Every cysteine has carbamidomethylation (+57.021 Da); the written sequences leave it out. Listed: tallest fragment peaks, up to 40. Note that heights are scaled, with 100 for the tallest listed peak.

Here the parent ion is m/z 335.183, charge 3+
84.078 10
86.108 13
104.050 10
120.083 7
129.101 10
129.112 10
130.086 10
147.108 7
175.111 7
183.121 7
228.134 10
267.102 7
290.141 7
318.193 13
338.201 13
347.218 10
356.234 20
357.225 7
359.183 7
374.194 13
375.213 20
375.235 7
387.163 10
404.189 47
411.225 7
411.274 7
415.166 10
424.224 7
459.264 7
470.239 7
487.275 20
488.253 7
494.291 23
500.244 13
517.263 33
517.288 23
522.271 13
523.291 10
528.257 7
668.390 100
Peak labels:
y2 +DR	290.141
y3 +N	404.189
y4 +L	517.263
b3 +KNI	356.234
b4 +M	487.275
y3-17	387.163
y4-17	500.244
b4-17	470.239
M immonium	104.050
R immonium	129.112
Top hit: KNIMLNDR
Confidence: firm
Formula: C41H74N14O13S
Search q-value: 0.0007
From protein: DNA ligase (ligA, Q9ZLM1)
Taxon: Helicobacter pylori
Order not shown by the fragments: K1-I3, D7-R8

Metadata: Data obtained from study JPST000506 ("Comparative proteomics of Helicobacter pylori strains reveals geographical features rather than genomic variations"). Experimental condition: organism: Helicobacter pylori. Proteins were subjected to digestion with trypsin.